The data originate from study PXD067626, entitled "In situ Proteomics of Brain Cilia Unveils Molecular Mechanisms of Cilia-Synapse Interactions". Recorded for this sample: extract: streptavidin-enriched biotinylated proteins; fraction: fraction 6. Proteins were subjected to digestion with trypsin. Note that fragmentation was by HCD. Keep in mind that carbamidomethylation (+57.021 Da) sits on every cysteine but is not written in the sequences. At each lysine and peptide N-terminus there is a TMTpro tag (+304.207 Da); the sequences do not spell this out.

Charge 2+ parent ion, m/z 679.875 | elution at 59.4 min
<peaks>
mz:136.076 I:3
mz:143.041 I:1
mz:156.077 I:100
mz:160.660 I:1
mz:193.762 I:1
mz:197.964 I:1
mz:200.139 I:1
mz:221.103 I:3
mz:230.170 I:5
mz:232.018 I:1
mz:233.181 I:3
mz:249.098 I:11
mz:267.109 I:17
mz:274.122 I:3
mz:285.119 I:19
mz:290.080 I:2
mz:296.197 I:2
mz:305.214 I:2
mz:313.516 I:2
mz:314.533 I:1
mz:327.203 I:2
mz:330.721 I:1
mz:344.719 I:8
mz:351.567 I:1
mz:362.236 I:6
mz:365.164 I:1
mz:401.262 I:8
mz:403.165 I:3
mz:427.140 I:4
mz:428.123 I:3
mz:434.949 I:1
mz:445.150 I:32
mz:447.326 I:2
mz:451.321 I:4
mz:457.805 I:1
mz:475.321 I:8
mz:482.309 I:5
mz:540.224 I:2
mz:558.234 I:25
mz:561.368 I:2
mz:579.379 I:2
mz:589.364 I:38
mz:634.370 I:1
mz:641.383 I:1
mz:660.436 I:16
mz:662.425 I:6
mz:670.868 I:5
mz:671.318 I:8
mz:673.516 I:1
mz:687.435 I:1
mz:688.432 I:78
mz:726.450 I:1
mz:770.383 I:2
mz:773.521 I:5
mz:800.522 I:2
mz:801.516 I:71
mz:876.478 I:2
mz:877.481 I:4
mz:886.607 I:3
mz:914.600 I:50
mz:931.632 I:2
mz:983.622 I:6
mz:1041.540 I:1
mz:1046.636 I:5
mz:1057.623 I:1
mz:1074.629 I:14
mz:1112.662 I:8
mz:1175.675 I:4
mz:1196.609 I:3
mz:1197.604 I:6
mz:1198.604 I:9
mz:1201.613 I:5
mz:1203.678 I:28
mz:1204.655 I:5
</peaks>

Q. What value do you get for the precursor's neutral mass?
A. Evaluating 2 × (m/z − 1.00728) gives 1357.735 Da.

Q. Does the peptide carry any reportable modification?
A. No, none to report.

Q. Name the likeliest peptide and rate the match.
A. GINVILCEH
P(correct): 99%

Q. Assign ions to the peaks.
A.
- 156.08: y1
- 285.12: y2
- 445.15: y3
- 558.23: y4
- 671.32: y5
- 770.38: y6
- 362.24: b1
- 475.32: b2
- 589.36: b3
- 688.43: b4
- 801.52: b5
- 914.60: b6
- 1074.63: b7
- 1203.68: b8
- 267.11: y2-H2O
- 427.14: y3-H2O
- 540.22: y4-H2O
- 447.33: a2
- 561.37: a3
- 660.44: a4
- 773.52: a5
- 886.61: a6
- 1046.64: a7
- 1175.68: a8
- 670.87: p-H2O(2+)
- 274.12: LC internal
- 290.08: CE internal
- 327.20: INV internal
- 403.17: LCE internal
- 305.21: cleaved tag

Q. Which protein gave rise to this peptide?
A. NIF3-like protein 1 (Nif3l1, Q9EQ80), residues 330 to 338.